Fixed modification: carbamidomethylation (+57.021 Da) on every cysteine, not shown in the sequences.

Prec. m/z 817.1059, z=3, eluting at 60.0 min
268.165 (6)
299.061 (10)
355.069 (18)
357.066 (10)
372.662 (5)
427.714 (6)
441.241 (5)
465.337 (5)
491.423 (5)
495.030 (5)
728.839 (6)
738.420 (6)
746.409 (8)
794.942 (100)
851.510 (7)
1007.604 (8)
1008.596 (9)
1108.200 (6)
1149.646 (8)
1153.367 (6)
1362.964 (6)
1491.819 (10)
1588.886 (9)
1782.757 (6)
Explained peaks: 738.420: y6; 851.510: y7 +L; 1007.604: y9 +GV; 1491.819: y15; 746.409: y15^2+; 1588.886: y16 +P; 794.942: y16^2+; 441.241: b6
Proposed peptides: {"AGLGAAMAFAPPASSAAGVLALLHER": 0.60, "something unlisted": 0.40}
Observed mass: 2448.296 Da

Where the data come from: The sample comes from Toxoplasma gondii GT1. Toxoplasma gondii tachyzoites with the rhoptry kinase RON13 knocked down were compared with parental parasites. RON4 was immunoprecipitated and analysed by mass spectrometry to study the RON complex. The study aims to show how RON13 affects phosphorylation and invasion. Digestion protease: trypsin. Data were collected on Q Exactive Plus.